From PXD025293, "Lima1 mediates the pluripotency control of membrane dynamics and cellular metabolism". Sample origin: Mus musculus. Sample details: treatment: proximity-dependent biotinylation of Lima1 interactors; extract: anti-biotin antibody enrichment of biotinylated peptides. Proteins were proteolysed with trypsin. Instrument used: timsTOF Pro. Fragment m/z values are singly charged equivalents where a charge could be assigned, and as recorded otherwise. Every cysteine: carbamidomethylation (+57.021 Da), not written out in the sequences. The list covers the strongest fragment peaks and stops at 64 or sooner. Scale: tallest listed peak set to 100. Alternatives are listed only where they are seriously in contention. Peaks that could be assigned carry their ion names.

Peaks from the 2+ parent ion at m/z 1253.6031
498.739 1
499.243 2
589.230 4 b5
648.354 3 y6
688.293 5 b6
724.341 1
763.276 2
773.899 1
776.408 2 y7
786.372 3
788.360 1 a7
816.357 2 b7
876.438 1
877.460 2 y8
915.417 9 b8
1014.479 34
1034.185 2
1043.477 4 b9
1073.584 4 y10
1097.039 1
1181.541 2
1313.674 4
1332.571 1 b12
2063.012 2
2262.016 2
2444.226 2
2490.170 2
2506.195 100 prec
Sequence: ADCIEVQVQSSDTPVTQTTEAVK (90%)
Error: +0.5 ppm; Matched intensity: 69%; Cleavages seen: 10 of 22; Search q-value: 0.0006; Neutral mass: 2505.192 Da; Stretches of unproven order: A1-E5, S10-D12, P14-V15, T18-K23